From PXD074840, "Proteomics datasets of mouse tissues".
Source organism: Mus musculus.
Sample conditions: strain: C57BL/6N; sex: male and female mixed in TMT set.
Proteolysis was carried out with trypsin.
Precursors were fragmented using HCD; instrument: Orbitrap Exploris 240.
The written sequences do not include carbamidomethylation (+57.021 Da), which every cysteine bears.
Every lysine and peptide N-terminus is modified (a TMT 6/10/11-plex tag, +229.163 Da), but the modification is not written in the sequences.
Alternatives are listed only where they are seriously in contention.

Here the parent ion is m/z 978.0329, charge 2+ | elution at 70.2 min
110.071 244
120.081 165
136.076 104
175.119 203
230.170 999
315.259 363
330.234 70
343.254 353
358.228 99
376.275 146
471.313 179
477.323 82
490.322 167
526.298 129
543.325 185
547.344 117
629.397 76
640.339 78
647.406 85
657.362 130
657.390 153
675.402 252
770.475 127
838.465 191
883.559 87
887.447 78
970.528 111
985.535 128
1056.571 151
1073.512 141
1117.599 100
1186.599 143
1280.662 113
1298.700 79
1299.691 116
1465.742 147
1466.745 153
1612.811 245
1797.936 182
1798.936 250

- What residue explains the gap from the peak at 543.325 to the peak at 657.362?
  That is a gap of 114.037, so it matches asparagine (N) (residue mass 114.043).

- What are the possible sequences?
  IFGQYFALENPGTIR [99%]

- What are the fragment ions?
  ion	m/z
y1	175.119
y5	543.325
y6	657.362
y9	970.528
y10	1117.599
y11	1280.662
y13	1465.742
y14	1612.811
b1	343.254
b2	490.322
b3	547.344
b4	675.402
b5	838.465
b6	985.535
b7	1056.571
b9	1298.700
y5-NH3	526.298
y6-NH3	640.339
b4-H2O	657.390
a1	315.259
a4	647.406
imm F	120.081
imm Y	136.076
cleaved tag	230.170
y13 isotope	1466.745

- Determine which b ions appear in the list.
  b1, b2, b3, b4, b5, b6, b7 and b9.

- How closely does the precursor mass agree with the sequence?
  Theoretical m/z = 978.0330, thus error = -0.1 ppm.